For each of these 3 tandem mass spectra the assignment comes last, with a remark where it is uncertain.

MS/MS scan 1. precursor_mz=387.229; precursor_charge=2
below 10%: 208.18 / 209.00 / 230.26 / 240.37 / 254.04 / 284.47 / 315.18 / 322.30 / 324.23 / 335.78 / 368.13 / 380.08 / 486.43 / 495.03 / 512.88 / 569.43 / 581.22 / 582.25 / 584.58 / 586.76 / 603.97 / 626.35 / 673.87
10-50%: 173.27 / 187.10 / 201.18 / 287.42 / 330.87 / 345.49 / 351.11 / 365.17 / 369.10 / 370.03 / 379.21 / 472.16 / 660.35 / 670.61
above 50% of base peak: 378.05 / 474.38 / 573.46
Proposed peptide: LSVEGLR
P(correct): 0.85
Modified residues: none
Monoisotopic mass: 772.4443 Da
Bond coverage: 5 of 6
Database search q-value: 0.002
Measured neutral mass: 772.443 Da
Residues whose order the peaks leave open: L6-R7
Assigned peaks:
ion	m/z
y5	573.46
y4	474.38
prec-H2O(2+)	378.05
y3	345.49
b2	201.18
y6	660.35
a2	173.27
y6(2+)	330.87
y5(2+)	287.42
b5	486.43

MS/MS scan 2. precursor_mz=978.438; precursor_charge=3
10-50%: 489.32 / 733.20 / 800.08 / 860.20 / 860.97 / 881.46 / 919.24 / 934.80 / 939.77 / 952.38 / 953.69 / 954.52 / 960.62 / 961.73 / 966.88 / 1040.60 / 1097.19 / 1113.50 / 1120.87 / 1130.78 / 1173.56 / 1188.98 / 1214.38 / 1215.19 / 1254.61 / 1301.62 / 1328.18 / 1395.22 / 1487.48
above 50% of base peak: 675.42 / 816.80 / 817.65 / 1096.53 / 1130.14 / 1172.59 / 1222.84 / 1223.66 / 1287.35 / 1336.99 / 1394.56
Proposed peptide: unknown
Measured neutral mass: 2932.292 Da

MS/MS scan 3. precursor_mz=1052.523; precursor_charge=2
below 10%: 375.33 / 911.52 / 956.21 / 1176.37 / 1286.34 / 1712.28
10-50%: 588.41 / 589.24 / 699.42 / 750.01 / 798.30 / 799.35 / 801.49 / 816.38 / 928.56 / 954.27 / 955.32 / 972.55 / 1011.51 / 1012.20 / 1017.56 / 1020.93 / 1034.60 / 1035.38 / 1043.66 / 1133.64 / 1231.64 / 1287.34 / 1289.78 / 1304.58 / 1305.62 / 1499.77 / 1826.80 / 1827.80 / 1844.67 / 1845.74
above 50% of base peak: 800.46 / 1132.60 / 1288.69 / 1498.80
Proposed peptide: QSM[Oxidation]GGEPIGVGFQPTNIDIK
P(correct): 0.90
Modified residues: oxidation on M3
Monoisotopic mass: 2103.0307 Da
Bond coverage: 7 of 19
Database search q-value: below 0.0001
Measured neutral mass: 2103.031 Da
Residues whose order the peaks leave open: Q1-E6, P7-I8, G11-F12, P14-I17, D18-K20
Assigned peaks:
ion	m/z
y7	800.46
y10	1132.60
y12	1288.69
y14	1498.80
y12 isotope	1289.78
y14 isotope	1499.77
b13	1304.58
b8-NH3	799.35
b10	972.55
b11-H2O	1011.51
y10 isotope	1133.64
b8	816.38
y7 isotope	801.49
b6-NH3	589.24
b18-H2O	1826.80
y14(2+)	750.01
prec-H2O(2+)	1043.66
b13 isotope	1305.62
y11	1231.64
b8-H2O	798.30
y8	928.56
y8-NH3	911.52
y3	375.33

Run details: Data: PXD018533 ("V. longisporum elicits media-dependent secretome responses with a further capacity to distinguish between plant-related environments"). The sample was obtained from Verticillium longisporum. The study compares the secreted proteins (exoproteome) of the vascular plant pathogen Verticillium longisporum grown in different media, including non-plant media, pectin-rich simulated xylem medium and xylem sap extracted from Brassica napus. Pre-grown mycelium was shifted into each medium for four days, and supernatant proteins were analysed by gel-based label-free LC-MS/MS. Conditions of this sample: strain: Vl43; material: culture supernatant (exoproteome); medium: simulated xylem medium; time: 4 days in test medium after 4 days pre-culture. Digestion: trypsin. Tandem mass spectra were obtained on LTQ Orbitrap Velos by means of CID fragmentation. MS2 resolution: low (0.5 m/z tolerance).